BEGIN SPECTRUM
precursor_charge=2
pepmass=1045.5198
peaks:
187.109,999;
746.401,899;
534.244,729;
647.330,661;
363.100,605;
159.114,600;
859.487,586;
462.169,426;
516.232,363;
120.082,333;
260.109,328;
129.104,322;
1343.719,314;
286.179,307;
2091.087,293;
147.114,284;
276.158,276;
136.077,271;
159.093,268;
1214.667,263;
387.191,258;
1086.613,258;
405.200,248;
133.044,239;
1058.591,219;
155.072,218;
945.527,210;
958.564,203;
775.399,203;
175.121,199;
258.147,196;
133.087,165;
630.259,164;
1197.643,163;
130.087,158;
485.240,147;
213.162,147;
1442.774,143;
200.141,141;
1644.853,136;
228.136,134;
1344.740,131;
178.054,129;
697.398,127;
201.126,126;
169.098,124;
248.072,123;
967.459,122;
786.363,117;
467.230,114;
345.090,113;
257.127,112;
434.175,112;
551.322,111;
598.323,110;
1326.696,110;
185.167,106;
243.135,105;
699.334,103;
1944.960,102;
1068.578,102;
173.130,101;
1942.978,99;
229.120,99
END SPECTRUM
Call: SVVC[Carbamidomethyl]SDVEQQVIVIEEEK
ID confidence: 99%
Modified residues: carbamidomethylation on C4
Monoisotopic mass: 2089.0249 Da
Share of listed intensity explained: 75%
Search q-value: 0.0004
Precursor neutral mass: 2089.025 Da
Residues whose order the peaks leave open: S1-V2, S5-D6
Fragment assignments: b2 (187.109), y6 (746.401), y4 (534.244), y5 (647.330), C[Carbamidomethyl]SD internal (363.100), a2 (159.114), y7 (859.487), VC[Carbamidomethyl]SD internal (462.169), y4-H2O (516.232), VC[Carbamidomethyl] internal (260.109), y1-H2O (129.104), y11 (1343.719), b3 (286.179), y1 (147.114), y2 (276.158), y10 (1214.667), y3-H2O (387.191), y9 (1086.613), y3 (405.200), immonium C(cam) (133.044), y8 (958.564), y2-H2O (258.147), b6-H2O (630.259), y10-NH3 (1197.643), y1-NH3 (130.087), VEQQ internal (485.240), VI internal (213.162), y12 (1442.774), QV-CO internal (200.141), y14 (1644.853), QV internal (228.136), VE-CO internal (201.126), b2-H2O (169.098), C[Carbamidomethyl]S internal (248.072), C[Carbamidomethyl]SD-H2O internal (345.090), QQ internal (257.127), y11-NH3 (1326.696), VI-CO internal (185.167), IE internal (243.135), VE internal (229.120)

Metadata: This one is from Homo sapiens. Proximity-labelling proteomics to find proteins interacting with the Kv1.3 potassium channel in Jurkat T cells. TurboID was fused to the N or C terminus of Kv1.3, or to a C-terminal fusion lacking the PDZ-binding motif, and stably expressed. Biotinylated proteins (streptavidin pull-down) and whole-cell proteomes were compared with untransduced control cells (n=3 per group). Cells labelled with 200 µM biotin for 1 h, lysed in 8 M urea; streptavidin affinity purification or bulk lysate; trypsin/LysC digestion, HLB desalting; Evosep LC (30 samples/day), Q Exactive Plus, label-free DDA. Conditions of this sample: strain: Jurkat clone E6-1; material: cells; medium: RPMI-1640 with 10% FBS. Enzyme: trypsin. Multiply charged fragments may be listed at their singly charged m/z, since the data were charge-deconvoluted.